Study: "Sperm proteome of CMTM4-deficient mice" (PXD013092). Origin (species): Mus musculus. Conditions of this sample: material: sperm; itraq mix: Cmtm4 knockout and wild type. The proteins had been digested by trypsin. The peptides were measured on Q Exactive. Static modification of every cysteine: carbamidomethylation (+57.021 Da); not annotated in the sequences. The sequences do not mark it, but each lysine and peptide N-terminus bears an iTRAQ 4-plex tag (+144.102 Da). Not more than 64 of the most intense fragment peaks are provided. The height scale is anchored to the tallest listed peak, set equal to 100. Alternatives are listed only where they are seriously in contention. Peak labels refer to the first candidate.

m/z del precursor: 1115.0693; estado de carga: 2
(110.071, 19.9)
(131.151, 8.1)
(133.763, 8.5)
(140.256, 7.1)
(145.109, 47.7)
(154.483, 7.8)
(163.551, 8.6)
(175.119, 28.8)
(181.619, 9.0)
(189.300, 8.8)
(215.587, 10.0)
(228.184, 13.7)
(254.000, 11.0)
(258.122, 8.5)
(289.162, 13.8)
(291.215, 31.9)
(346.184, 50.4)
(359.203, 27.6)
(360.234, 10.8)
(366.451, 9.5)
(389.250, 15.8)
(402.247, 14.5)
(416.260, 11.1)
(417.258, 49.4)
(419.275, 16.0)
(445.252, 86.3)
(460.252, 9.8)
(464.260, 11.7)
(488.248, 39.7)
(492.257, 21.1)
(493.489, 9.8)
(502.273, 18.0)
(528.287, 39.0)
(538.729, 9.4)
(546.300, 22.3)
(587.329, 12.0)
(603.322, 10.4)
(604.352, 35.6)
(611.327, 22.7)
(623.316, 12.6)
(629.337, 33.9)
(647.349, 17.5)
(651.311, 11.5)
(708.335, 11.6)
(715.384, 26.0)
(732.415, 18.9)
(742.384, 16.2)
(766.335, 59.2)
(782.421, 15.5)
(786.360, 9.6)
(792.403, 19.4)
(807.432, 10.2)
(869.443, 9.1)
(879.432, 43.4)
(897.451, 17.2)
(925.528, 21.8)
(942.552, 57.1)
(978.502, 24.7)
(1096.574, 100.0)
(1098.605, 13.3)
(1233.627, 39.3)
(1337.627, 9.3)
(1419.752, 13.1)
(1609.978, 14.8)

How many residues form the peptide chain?
A total of 20 residues.

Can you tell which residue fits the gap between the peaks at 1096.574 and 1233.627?
The difference is 137.053, which corresponds to histidine (H), residue mass 137.059.

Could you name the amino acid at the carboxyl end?
R (arginine).

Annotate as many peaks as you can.
y10 = 1096.57, b4 = 445.25, b3 = 346.18, a4 = 417.26, cleaved tag = 145.11, b8-H2O = 879.43, y11 = 1233.63, b5-H2O = 528.29, b6-H2O = 629.34, y1 = 175.12, b9-H2O = 978.50, b5 = 546.30, int. PGTVH = 492.26, imm(H) = 110.07, b7-H2O = 792.40, b6 = 647.35, b8 = 897.45, y6 = 742.38, y3 = 389.25, b2 = 289.16, a8 = 869.44

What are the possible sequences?
GSGVTTYSVHPGTVHSELTR
Confidence: firm, 99%
Other possibilities: -

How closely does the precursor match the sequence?
A theoretical m/z of 1115.0726 puts the error at -3.0 ppm.

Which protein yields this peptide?
Retinol dehydrogenase 11 (Rdh11, Q9QYF1), residues 219 to 238; the same sequence is also encoded elsewhere (other genes: 1).